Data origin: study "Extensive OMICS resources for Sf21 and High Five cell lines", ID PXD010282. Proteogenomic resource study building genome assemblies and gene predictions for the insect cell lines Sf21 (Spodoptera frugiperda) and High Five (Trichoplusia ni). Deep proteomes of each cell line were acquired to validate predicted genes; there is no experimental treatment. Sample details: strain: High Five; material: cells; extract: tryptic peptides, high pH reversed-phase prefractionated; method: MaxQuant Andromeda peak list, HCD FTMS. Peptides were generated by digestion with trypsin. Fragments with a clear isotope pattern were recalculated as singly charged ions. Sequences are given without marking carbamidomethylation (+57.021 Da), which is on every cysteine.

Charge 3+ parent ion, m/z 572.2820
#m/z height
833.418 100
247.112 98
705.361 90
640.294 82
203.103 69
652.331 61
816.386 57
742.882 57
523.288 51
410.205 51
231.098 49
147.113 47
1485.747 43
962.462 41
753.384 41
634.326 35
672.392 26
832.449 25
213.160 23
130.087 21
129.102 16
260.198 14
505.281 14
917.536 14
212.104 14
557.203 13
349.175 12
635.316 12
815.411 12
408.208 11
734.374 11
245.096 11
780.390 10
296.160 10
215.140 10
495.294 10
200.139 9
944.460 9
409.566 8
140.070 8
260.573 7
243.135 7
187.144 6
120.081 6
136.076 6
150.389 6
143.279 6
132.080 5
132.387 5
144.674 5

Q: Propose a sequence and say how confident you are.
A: {"TEPPTNLEQAENMIK": "99%"}

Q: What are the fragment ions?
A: y1-18 129.102, y1-17 130.087, y1 147.113, a2 203.103, int(LE-28) 215.140, b2 231.098, int(LE) 243.135, y2 260.198, int(PPT) 296.160, y7-18(2+) 408.208, int(PPTN) 410.205, y4 505.281, int(PPTNL) 523.288, y5 634.326, b6 640.294, int(PPTNLE) 652.331, y6 705.361, y13(2+) 742.882, b7 753.384, y7-18 815.411, y7-17 816.386, y7 833.418, y8-18 944.460, y8 962.462

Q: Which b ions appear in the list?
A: b2, b6 and b7.

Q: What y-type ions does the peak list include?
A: y1, y2, y4, y5, y6, y7, y8 and y13.

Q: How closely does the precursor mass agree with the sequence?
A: The error is -0.1 ppm, given a calculated m/z of 572.2821.